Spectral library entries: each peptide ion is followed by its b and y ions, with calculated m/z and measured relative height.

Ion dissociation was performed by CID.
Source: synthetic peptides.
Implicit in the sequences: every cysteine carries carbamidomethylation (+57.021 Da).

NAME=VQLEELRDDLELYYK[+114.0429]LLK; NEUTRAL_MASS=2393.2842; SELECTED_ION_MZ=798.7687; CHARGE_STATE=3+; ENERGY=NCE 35
Peak m/z	Abundance %	ion
228.134	4	b(2)
260.197	5	y(2)
308.213	1	y(4)²⁺
341.218	7	b(3)
373.281	9	y(3)
389.745	3	y(5)²⁺
434.748	1	b(7)²⁺
470.261	6	b(4)
471.276	11	y(6)²⁺
492.261	2	b(8)²⁺
527.818	10	y(7)²⁺
549.775	20	b(9)²⁺
592.340	9	y(8)²⁺
599.304	10	b(5)
606.317	13	b(10)²⁺
615.419	37	y(4)
648.882	17	y(9)²⁺
670.838	35	b(11)²⁺
706.395	5	y(10)²⁺
712.388	6	b(6)
727.380	32	b(12)²⁺
763.909	5	y(11)²⁺
778.482	82	y(5)
808.912	3	b(13)²⁺
841.959	9	y(12)²⁺
868.489	5	b(7)
890.444	10	b(14)²⁺
898.501	17	y(13)²⁺
941.545	74	y(6)
963.023	12	y(14)²⁺
983.516	8	b(8)
1011.513	11	b(15)²⁺
1027.544	40	y(15)²⁺
1054.630	37	y(7)
1068.055	31	b(16)²⁺
1084.086	100	y(16)²⁺
1098.543	15	b(9)
1124.597	62	b(17)²⁺
1148.115	3	y(17)²⁺
1183.672	12	y(8)
1211.627	14	b(10)
1296.756	3	y(9)
1340.669	23	b(11)
1453.753	21	b(12)
1616.817	13	b(13)
1779.880	6	b(14)
END

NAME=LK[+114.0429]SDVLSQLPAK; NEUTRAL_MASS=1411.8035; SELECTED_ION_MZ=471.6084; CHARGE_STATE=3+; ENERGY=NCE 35
Peak m/z	Abundance %	ion
147.113	3	y(1)
218.150	1	y(2)
278.676	2	y(5)²⁺
315.203	53	y(3)
322.192	36	y(6)²⁺
329.182	9	b(5)²⁺
356.229	4	b(2)
378.734	37	y(7)²⁺
385.724	42	b(6)²⁺
428.287	33	y(4)
429.240	28	b(7)²⁺
443.261	2	b(3)
493.269	9	b(8)²⁺
529.298	2	y(10)²⁺
549.811	16	b(9)²⁺
556.345	26	y(5)
558.288	12	b(4)
598.338	4	b(10)²⁺
633.856	6	b(11)²⁺
643.377	100	y(6)
650.367	4	y(11)²⁺
657.357	90	b(5)
756.461	8	y(7)
770.441	20	b(6)
857.473	1	b(7)
985.531	1	b(8)
END

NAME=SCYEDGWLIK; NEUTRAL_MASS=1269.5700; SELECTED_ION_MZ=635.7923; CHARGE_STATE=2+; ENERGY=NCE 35
Peak m/z	Abundance %	ion
248.070	27	b(2)
260.197	6	y(2)
373.281	11	y(3)
411.133	9	b(3)
512.261	4	y(8)²⁺
540.176	8	b(4)
559.360	4	y(4)
592.276	6	y(9)²⁺
616.382	15	y(5)
655.203	6	b(5)
712.224	2	b(6)
731.409	22	y(6)
860.451	39	y(7)
898.304	9	b(7)
1011.388	9	b(8)
1023.515	100	y(8)
1124.472	18	b(9)
END

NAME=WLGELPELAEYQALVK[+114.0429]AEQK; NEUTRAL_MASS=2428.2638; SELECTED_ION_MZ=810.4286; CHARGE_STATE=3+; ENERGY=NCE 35
Peak m/z	Abundance %	ion
300.171	6	b(2)
475.251	4	y(4)
486.235	3	b(4)
599.319	6	b(5)
710.875	1	y(11)²⁺
717.389	8	y(5)
746.394	2	y(12)²⁺
816.457	3	y(6)
867.457	1	y(14)²⁺
915.983	72	y(15)²⁺
929.541	3	y(7)
972.525	24	y(16)²⁺
1000.579	3	y(8)
1009.535	1	b(9)
1037.047	5	y(17)²⁺
1065.557	100	y(18)²⁺
1122.099	5	y(19)²⁺
1128.637	2	y(9)
1138.578	1	b(10)
1291.700	1	y(10)
END